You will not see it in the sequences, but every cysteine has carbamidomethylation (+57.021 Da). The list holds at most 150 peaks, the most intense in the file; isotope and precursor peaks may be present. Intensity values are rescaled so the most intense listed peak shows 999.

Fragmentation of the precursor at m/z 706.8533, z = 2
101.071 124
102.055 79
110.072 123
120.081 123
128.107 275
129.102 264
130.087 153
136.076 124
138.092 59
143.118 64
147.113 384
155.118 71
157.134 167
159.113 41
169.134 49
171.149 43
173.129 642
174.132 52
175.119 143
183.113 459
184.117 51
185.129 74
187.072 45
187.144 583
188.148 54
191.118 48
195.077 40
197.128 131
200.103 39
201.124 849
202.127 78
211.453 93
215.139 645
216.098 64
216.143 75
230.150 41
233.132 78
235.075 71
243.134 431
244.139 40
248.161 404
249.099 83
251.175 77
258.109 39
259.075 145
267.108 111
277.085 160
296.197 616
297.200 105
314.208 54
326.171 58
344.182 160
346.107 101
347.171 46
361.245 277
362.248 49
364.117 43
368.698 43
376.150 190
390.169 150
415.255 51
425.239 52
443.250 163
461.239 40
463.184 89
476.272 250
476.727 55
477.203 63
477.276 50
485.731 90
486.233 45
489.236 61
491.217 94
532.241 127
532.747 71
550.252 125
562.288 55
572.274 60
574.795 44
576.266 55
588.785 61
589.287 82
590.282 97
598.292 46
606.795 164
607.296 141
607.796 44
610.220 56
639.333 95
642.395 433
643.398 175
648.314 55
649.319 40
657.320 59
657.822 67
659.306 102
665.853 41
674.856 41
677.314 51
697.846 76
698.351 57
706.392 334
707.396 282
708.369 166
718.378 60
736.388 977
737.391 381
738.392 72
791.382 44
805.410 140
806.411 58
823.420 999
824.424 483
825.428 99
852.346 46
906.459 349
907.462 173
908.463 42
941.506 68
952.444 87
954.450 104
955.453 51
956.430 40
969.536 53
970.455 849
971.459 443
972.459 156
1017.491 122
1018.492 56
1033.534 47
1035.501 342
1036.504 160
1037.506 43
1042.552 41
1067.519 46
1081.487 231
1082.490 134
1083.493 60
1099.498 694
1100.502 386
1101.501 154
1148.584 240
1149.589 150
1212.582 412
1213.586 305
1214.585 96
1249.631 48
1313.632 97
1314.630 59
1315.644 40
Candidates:
* VTLEM(+15.99)SPYDLTK (prob. 99%)
PTMs: oxidation on M5
Chemical formula: C62H101N13O22S
Theoretical neutral mass: 1411.6905 Da
Mass error: +1.1 ppm
Intensity explained: 80%
Bonds covered: 11 of 11
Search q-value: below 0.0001
Neutral mass: 1411.692 Da
Fragment matches:
ion	m/z
y_1	147.113
y_2	248.161
y_3	361.245
y_4	476.272
y_5	639.333
y_6	736.388
y_6²⁺	368.698
y_7	823.420
y_8	970.455
y_8²⁺	485.731
y_9	1099.498
y_9²⁺	550.252
y_10	1212.582
y_10²⁺	606.795
y_11	1313.632
y_11²⁺	657.320
b_2	201.124
b_3	314.208
b_4	443.250
b_5	590.282
b_6	677.314
y_1-H2O	129.102
y_1-NH3	130.087
y_2-H2O	230.150
y_6-H2O	718.378
y_7-H2O	805.410
y_8-CH4SO	906.459
y_8-H2O	952.444
y_8-H2O²⁺	476.727
y_9-CH4SO	1035.501
y_9-H2O	1081.487
y_10-CH4SO	1148.584
y_10-CH4SO²⁺	574.795
y_11-CH4SO	1249.631
y_11-H2O²⁺	648.314
b_2-H2O	183.113
b_3-H2O	296.197
b_4-H2O	425.239
b_5-H2O	572.274
b_6-H2O	659.306
a_2	173.129
a_4	415.255
a_5	562.288
a_6	649.319
parent-CH4SO²⁺	674.856
parent-H2O²⁺	697.846
int(TL-CO)	187.144
int(TL-H2O)	197.128
int(TL)	215.139
int(M(+15.99)S)	235.075
int(LE)	243.134
int(EM(+15.99)-H2O)	259.075
int(EM(+15.99))	277.085
int(TLE-H2O)	326.171
int(TLE)	344.182
int(EM(+15.99)S-H2O)	346.107
int(EM(+15.99)S)	364.117
int(PYD)	376.150
int(LEM(+15.99))	390.169
int(SPYD)	463.184
int(LEM(+15.99)S)	477.203
int(PYDL)	489.236
int(TLEM(+15.99))	491.217
immonium E	102.055
immonium Y	136.076
a_2+i	174.132
b_2-H2O+i	184.117
int(TL-CO)+i	188.148
b_2+i	202.127
int(TL)+i	216.143
int(LE)+i	244.139
b_3-H2O+i	297.200
y_3+i	362.248
y_4+i	477.276
y_8²⁺+i	486.233
y_10²⁺+i	607.296
y_10²⁺+2i	607.796
y_11²⁺+i	657.822
parent-H2O²⁺+i	698.351
y_6+i	737.391
y_6+2i	738.392
y_7-H2O+i	806.411
y_7+i	824.424
y_7+2i	825.428
y_8-CH4SO+i	907.462
y_8-CH4SO+2i	908.463
y_8+i	971.459
y_8+2i	972.459
y_9-CH4SO+i	1036.504
y_9-CH4SO+2i	1037.506
y_9-H2O+i	1082.490
y_9-H2O+2i	1083.493
y_9+i	1100.502
y_9+2i	1101.501
y_10-CH4SO+i	1149.589
y_10+i	1213.586
y_10+2i	1214.585
y_11+i	1314.630
y_11+2i	1315.644

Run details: Material from Cupriavidus necator H16 was analysed. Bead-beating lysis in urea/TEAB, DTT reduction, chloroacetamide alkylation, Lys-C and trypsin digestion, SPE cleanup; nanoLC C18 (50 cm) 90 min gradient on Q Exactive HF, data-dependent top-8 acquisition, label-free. Conditions of this sample: strain: H16 (DSM 428); genome: GCA_000009285.2; material: whole cells; setting: chemostat steady state; medium: minimal medium, ammonium limitation (fructose carbon source); dilution rate: 0.25 per hour. Proteolytic enzyme: trypsin. Measured on Q Exactive HF (HCD).